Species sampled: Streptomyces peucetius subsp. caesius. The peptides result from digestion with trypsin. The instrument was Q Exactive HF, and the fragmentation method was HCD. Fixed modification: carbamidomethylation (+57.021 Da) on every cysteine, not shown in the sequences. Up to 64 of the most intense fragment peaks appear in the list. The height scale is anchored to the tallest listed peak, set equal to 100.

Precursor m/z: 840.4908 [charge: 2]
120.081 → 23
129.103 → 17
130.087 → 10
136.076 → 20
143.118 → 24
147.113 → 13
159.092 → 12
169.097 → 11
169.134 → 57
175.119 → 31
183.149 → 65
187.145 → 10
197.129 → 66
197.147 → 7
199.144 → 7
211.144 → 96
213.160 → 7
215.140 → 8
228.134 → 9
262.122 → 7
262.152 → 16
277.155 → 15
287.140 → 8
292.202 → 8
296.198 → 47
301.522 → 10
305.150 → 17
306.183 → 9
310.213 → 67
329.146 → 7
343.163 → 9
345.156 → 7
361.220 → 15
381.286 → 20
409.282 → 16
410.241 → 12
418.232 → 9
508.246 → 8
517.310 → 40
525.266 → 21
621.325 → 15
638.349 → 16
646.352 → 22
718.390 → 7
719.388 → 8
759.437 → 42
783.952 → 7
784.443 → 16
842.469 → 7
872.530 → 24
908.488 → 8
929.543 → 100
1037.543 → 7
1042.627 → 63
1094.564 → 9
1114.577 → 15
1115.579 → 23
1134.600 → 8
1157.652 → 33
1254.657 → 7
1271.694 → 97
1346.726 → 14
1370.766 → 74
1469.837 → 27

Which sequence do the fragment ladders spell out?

The precursor at m/z 840.4908 with charge 2+ has a neutral mass of 1678.967 Da.

y series (read from the C-terminus; start 19.018, water plus a proton):
y1 175.119: +156.101 = R
y2 262.152: +87.033 = S
y3 361.220: +99.068 = V
y(n) 517.310: +156.090 = possibly R, or G + V (order not shown)
y(n) 646.352: +129.042 = E
y(n) 759.437: +113.085 = L/I
y(n) 872.530: +113.093 = L/I
y(n) 929.543: +57.013 = G
y(n) 1042.627: +113.084 = L/I
y(n) 1157.652: +115.025 = D
y(n) 1271.694: +114.042 = N
y(n) 1370.766: +99.072 = V
y(n) 1469.837: +99.071 = V
Remainder from the last y ion to MH+: 210.14 = possibly L/I + P (order not shown)

Starting from a proton (1.007), the b series reads from the N-terminus:
b2 211.144: +210.137 = possibly L/I + P (order not shown)
b3 310.213: +99.069 = V
b4 409.282: +99.069 = V
b6 638.349: +229.067 = possibly D + N (order not shown)

Together the steps give [210.137]VVNDLGLLE[156.090]VSR, with each open stretch written as its mass. L stands for leucine or isoleucine, which have the same mass.

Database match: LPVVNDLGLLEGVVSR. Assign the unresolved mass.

LP weighs 210.137, for the gap of 210.137.
GV weighs 156.090, for the gap of 156.090.
Calculated mass 1678.962 Da; observed 1678.967 Da.

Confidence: high
Ions assigned: int. PV-CO 169.134 | y1+ 175.119 | a2+ 183.149 | int. PV 197.129 | int. VV 199.144 | b2+ 211.144 | y2+ 262.152 | b3-H2O+ 292.202 | int. PVV 296.198 | b3+ 310.213 | int. VND 329.146 | int. NDL 343.163 | y3+ 361.220 | a4+ 381.286 | b4+ 409.282 | int. PVVN 410.241 | y5+ 517.310 | int. PVVND 525.266 | b6-NH3+ 621.325 | b6+ 638.349 | y6+ 646.352 | y7+ 759.437 | y15++ 783.952 | y8+ 872.530 | y9+ 929.543 | y10+ 1042.627 | y11+ 1157.652 | y12+ 1271.694 | y13+ 1370.766 | y14+ 1469.837